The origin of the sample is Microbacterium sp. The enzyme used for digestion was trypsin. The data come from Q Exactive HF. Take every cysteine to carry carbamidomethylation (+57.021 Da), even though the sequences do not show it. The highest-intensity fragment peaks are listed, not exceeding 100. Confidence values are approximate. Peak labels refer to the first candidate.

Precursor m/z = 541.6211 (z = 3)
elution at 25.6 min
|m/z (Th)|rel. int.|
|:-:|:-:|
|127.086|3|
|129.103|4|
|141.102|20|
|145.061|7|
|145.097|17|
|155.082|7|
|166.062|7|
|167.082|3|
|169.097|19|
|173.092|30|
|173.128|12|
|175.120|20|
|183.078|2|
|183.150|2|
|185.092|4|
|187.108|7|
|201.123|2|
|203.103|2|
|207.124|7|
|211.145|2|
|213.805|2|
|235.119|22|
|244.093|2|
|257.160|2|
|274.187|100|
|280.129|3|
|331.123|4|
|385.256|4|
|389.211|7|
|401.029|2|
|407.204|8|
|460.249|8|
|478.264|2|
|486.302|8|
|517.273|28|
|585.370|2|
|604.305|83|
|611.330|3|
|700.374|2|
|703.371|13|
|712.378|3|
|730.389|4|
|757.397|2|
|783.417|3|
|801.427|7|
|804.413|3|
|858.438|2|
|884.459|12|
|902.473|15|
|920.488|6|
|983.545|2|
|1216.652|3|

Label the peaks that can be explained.
175.120 -> y1; 274.187 -> y2; 389.211 -> y3; 460.249 -> y4; 517.273 -> y5; 604.305 -> y6; 703.371 -> y7; 804.413 -> y8; 1216.652 -> y12; 173.092 -> b2; 407.204 -> b4; 920.488 -> b9; 257.160 -> y2-NH3; 155.082 -> b2-H2O; 700.374 -> b7-H2O; 801.427 -> b8-H2O; 902.473 -> b9-H2O; 145.097 -> a2; 145.061 -> int(SG); 169.097 -> int(VS-H2O); 173.128 -> int(TV-CO); 183.150 -> int(PL-CO); 185.092 -> int(TT-H2O); 187.108 -> int(VS); 201.123 -> int(TV); 203.103 -> int(TT); 207.124 -> int(PH-CO); 211.145 -> int(PL); 235.119 -> int(PH); 244.093 -> int(GAD); 331.123 -> int(SGAD)

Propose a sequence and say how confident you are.
ATPHPLTTTVSGADVR (0.99)

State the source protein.
Glutamate--tRNA ligase (gltX, A0A4Y4B246, Microbacterium maritypicum), residues 2 to 17.